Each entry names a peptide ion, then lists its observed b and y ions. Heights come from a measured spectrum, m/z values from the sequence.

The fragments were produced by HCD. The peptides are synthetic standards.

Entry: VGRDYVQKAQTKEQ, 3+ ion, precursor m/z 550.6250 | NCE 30
147.076	22	y1
276.119	7	y2
296.148	3	b5++
313.198	4	b3
345.682	8	b6++
352.682	3	y6++
404.214	12	y3
409.711	15	b7++
416.730	22	y7++
428.225	19	b4
473.759	14	b8++
480.759	5	y8++
505.262	23	y4
509.277	59	b9++
530.293	10	y9++
573.307	23	b10++
591.289	42	b5
611.825	9	y10++
623.831	35	b11++
633.320	30	y5
669.338	6	y11++
687.878	49	b12++
690.357	100	b6
704.357	55	y6
752.399	39	b13++
775.900	4	y13++
818.416	94	b7
832.452	30	y7
946.510	14	b8
960.511	6	y8
1017.548	3	b9

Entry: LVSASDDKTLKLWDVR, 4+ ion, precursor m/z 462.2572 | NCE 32
175.119	8	y1
195.111	1	y3++
213.160	13	b2
274.187	100	y2
288.150	1	y4++
344.692	2	y5++
371.229	1	b4
386.905	1	y9+++
389.214	9	y3
408.740	3	y6++
425.247	3	y10+++
458.261	1	b5
463.589	1	y11+++
465.282	1	y7++
486.605	2	b13+++
492.600	7	y12+++
515.806	3	y8++
516.279	5	y13+++
545.290	9	y14+++
573.288	1	b6
575.294	23	y4
578.312	1	y15+++
579.853	7	y9++
637.367	8	y10++
688.378	20	y5
694.880	7	y11++
729.404	3	b13++
738.396	34	y12++
773.915	10	y13++
816.473	10	y6
817.431	12	y14++
929.557	6	y7
1030.604	7	y8
1158.699	1	y9

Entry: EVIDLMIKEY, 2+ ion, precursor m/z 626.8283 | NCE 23
182.081	36	y1
229.118	67	b2
311.124	16	y2
342.202	16	b3
398.717	1	y6++
439.219	100	y3
456.231	2	y7++
457.229	17	b4
471.770	1	b8++
512.773	23	y8++
536.291	8	b9++
552.303	78	y4
562.307	2	y9++
570.313	14	b5
683.343	80	y5
701.354	19	b6
796.427	33	y6
814.438	15	b7
911.454	53	y7
942.533	4	b8
1024.538	45	y8
1071.575	19	b9
1123.607	1	y9

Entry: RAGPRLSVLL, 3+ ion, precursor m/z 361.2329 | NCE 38
132.102	100	y1
228.146	8	b2
245.186	6	y2
269.664	67	b5++
285.167	24	b3
369.722	88	b7++
382.220	6	b4
419.256	17	b8++
651.405	7	b6
738.437	11	b7

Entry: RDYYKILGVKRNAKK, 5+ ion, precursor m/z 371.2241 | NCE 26
147.113	17	y1
173.626	1	y3++
206.134	1	y5+++
230.648	1	y4++
248.833	3	y6+++
272.135	100	b2
275.208	3	y2
281.856	6	y7+++
300.863	5	y8+++
308.698	6	y5++
338.557	8	y9+++
346.245	1	y3
363.682	5	b5++
372.746	43	y6++
376.252	18	y10+++
418.950	37	y11+++
420.224	31	b6++
422.280	11	y7++
435.199	61	b3
450.791	59	y8++
460.288	1	y4
473.305	15	y12+++
476.766	2	b7++
502.956	1	b12+++
505.277	7	b8++
507.333	38	y9++
526.635	1	b13+++
563.875	25	y10++
598.262	25	b4
616.389	3	y5
627.922	4	y11++
726.357	12	b5
744.484	1	y6
839.441	1	b6
900.574	1	y8

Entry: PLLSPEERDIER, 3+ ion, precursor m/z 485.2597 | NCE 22
175.119	1	y1
211.144	16	b2
324.228	4	b3
409.212	10	y6++
411.260	2	b4
417.246	1	y3
522.259	8	y8++
565.775	23	y9++
622.318	100	y10++
637.356	3	b6
640.330	2	b11++
678.859	29	y11++

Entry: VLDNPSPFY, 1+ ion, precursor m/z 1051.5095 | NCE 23
213.160	2	b2
328.187	1	b3
329.150	1	y2
426.202	46	y3
442.230	18	b4
513.234	4	y4
539.282	9	b5
610.287	100	y5
626.314	100	b6
723.367	4	b7
724.330	14	y6
839.357	8	y7
870.436	34	b8
952.441	2	y8

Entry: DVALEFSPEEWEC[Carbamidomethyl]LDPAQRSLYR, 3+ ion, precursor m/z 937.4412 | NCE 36
175.119	19	y1
215.103	89	b2
286.140	70	b3
338.182	4	y2
399.224	9	b4
451.266	1	y3
495.778	100	y8++
528.266	4	b5
538.298	8	y4
689.848	7	y11++
754.370	3	y12++
847.409	11	y13++
911.931	11	y14++
976.452	4	y15++
990.548	92	y8
1024.978	26	y16++
1068.494	18	y17++
1105.575	2	y9
1142.029	26	y18++
1206.550	14	y19++
1263.092	5	y20++
1298.610	4	y21++

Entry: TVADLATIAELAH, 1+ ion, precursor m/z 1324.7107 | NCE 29
156.077	31	y1
201.123	4	b2
227.114	21	y2
340.198	30	y3
387.187	20	b4
469.241	42	y4
500.271	24	b5
540.278	100	y5
571.309	37	b6
653.362	36	y6
672.356	46	b7
754.409	39	y7
785.440	46	b8
825.446	23	y8
856.477	42	b9
938.531	28	y9
985.520	62	b10
1098.604	23	b11
1124.595	8	y11
1169.641	14	b12